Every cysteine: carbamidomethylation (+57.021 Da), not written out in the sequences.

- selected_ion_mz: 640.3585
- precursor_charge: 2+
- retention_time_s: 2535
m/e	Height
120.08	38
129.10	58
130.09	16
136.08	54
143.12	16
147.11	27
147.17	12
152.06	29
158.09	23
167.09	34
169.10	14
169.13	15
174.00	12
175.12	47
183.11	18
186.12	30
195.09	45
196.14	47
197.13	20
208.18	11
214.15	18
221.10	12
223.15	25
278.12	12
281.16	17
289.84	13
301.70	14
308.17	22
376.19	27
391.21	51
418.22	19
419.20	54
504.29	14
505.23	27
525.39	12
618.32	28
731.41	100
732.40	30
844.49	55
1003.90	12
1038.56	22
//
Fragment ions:
- 175.12: y1
- 376.19: y3
- 505.23: y4
- 618.32: y5
- 731.41: y6
- 844.49: y7
- 1038.56: y9
- 158.09: y1-NH3
- 281.16: b3-H2O
- 418.22: b4-H2O
- 419.20: b4-NH3
- 214.15: a2
- 308.17: int LGH
Peptide call: QLGHILLESNR - 0.99
Calculated mass: 1278.7044 Da | Error: -1.6 ppm | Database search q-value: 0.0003 | Precursor neutral mass: 1278.702 Da | Order not shown by the fragments: Q1-L2, G3-H4, S9-N10

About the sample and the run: Species in the dataset: Candida albicans and Proteus mirabilis HI4320. The sample: strain: HI4320; medium: KBM cell culture medium; treatment: none (unconditioned medium); time: 5 h. The digest was prepared with trypsin. For these measurements the instrument was Q Exactive HF.